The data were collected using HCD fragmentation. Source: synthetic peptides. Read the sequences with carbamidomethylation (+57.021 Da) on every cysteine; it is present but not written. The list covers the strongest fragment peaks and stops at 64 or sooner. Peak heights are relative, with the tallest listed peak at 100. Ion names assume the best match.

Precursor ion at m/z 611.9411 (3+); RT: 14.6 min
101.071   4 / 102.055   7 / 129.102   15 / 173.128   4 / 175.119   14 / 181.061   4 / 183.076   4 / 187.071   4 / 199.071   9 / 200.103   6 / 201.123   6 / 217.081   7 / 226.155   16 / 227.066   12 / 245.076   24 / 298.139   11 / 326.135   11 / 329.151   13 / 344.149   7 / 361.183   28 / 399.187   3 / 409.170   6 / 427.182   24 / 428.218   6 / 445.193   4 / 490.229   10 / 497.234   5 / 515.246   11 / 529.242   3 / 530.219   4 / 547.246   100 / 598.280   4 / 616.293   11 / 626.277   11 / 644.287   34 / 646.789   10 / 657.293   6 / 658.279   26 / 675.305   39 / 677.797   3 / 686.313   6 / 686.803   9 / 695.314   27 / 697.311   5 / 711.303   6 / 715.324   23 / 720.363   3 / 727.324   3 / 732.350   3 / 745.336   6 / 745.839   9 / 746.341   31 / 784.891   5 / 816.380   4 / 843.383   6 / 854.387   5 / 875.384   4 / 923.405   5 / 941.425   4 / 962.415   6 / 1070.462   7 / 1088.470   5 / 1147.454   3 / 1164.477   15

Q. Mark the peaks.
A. 175.119 y1 +R; 361.183 y3 +GE; 490.229 y4 +E; 547.246 y5 +G; 675.305 y6 +Q; 746.341 y7 +A; 875.384 y8 +E; 962.415 y9 +S; 1164.477 y11 +SD; 646.789 y12++ +K; 695.314 y13++ +P; 745.839 y14++ +T; 245.076 b2 +ED; 344.149 b3 +V; 445.193 b4 +T; 1088.470 b10; 644.287 b12++ +AQ; 530.219 y5-NH3; 657.293 y6-H2O; 658.279 y6-NH3; 329.151 y6-H2O++; 1147.454 y11-NH3; 686.313 y13-H2O++; 686.803 y13-NH3++; 227.066 b2-H2O; 326.135 b3-H2O; 427.182 b4-H2O; 854.387 b8-H2O; 941.425 b9-H2O; 1070.462 b10-H2O; 102.055 a1; 217.081 a2; 173.128 int. VT-CO; 187.071 int. GE; 200.103 int. AQ; 201.123 int. VT; 226.155 int. PK; 515.246 int. PKSDS; 101.071 Imm-Q

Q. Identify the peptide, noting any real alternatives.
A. EDVTPKSDSEAQGEGER [secure]

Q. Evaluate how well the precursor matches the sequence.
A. -0.5 ppm, based on a calculated m/z of 611.9414.

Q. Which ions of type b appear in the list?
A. b2, b3, b4, b10 and b12.

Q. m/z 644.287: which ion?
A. At m/z 644.287 the ion is b12++, which denotes the first 12 residues (EDVTPKSDSEAQ), charge 2+.

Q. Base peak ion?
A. The peak at m/z 547.246 comes from y5, that is, the last 5 residues (GEGER), charge 1+.